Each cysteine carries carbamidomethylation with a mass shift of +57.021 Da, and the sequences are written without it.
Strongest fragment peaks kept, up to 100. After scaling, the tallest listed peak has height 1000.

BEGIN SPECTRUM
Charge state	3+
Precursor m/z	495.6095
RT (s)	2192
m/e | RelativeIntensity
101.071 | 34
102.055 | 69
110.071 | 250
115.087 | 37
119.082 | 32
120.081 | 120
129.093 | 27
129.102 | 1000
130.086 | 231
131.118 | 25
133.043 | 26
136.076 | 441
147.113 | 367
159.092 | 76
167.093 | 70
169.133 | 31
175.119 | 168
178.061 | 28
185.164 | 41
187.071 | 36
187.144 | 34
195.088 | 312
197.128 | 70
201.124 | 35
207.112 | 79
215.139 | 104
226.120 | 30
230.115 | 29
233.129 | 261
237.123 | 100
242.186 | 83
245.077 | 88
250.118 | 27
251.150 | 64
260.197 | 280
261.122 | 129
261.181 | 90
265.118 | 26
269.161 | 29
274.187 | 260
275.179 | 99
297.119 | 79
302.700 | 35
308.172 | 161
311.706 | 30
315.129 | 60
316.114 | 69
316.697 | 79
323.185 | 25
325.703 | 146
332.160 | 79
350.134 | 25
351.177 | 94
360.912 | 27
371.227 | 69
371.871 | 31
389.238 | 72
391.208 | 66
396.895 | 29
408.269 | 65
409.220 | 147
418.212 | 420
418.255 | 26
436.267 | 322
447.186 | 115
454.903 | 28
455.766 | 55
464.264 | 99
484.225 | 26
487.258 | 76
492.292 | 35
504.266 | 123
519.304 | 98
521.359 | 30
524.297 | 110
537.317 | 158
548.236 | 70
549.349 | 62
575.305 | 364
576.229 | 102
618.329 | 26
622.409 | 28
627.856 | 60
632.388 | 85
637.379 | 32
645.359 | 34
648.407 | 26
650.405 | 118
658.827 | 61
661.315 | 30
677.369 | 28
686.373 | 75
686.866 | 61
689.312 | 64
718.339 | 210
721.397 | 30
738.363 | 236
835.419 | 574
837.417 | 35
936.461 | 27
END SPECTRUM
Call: LKGHLTPYADELK (confidence 99%)
Molecular formula: C68H109N17O20
Calculated mass: 1483.8035 Da
Error: +2.1 ppm
Share of listed intensity explained: 71%
Bond coverage: 11 of 12
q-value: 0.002
From protein: Apolipoprotein A-IV (APOA4, M3W955)
Location: 197-209
Observed mass: 1483.807 Da
Residues the ladder does not order: G3-H4
Labelled peaks: immonium E (102.055) | immonium H (110.071) | y_1-H2O (129.102) | y_1-NH3 (130.086) | immonium Y (136.076) | y_1 (147.113) | int. GH-CO (167.093) | int. AD (187.071) | int. LT-CO (187.144) | int. GH (195.088) | int. LT-H2O (197.128) | int. LT (215.139) | int. PY-CO (233.129) | b_2 (242.186) | int. DE (245.077) | int. HL (251.150) | y_2 (260.197) | int. PY (261.122) | b_5++ (275.179) | int. GHL (308.172) | int. ADE (316.114) | b_6-H2O++ (316.697) | b_6++ (325.703) | int. PYA (332.160) | int. YAD (350.134) | y_3-H2O (371.227) | y_3 (389.238) | a_4 (408.269) | int. GHLT (409.220) | y_7++ (418.212) | b_4-H2O (418.255) | b_4 (436.267) | int. PYAD (447.186) | b_8++ (455.766) | y_4 (504.266) | a_5 (521.359) | b_5 (549.349) | y_5 (575.305) | int. PYADE (576.229) | b_6-H2O (632.388) | b_6 (650.405) | y_12-H2O++ (677.369) | y_12++ (686.373) | int. PYADEL (689.312) | y_6 (738.363) | y_7 (835.419) | y_8 (936.461)

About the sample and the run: The sample is from Felis catus. Conditions of this sample: strain: domestic short hair; material: kidney; health: AA amyloidosis with renal failure; setting: animal shelter. Digest: trypsin. The measurements used Q Exactive as the mass spectrometer and HCD for fragmentation.